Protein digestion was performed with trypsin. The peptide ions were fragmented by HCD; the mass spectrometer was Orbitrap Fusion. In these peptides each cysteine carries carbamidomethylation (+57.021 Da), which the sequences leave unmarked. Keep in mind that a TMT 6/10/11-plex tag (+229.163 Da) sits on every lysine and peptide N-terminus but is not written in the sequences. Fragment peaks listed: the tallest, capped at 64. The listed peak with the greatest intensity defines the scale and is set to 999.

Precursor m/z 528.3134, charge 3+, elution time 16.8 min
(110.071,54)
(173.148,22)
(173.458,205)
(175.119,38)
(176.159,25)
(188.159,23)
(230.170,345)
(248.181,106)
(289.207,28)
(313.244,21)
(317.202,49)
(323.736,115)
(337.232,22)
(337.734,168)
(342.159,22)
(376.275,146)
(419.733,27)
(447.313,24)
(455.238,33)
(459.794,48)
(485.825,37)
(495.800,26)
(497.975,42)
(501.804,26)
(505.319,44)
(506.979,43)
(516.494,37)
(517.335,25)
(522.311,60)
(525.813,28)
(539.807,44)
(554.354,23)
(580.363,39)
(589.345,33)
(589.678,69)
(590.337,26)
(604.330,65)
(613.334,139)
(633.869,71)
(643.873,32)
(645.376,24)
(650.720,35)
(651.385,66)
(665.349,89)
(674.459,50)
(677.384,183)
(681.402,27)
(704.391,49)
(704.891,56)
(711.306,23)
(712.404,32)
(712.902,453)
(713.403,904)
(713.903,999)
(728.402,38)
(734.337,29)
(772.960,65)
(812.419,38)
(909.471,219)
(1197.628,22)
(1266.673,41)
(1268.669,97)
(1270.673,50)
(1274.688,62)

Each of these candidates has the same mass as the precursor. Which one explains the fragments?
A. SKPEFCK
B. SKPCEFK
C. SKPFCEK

Option C: SKPFCEK.

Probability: 99%
Labelled peaks:
cleaved tag	230.170
a1	289.207
b1	317.202
b2^2	337.734
y1	376.275
y5^2	455.238
b4^2	459.794
y2	505.319
precursor-H2O^3	522.311
b5^2	539.807
b6^2	604.330
y6^2	633.869
y3	665.349
b2	674.459
y4	812.419
y5	909.471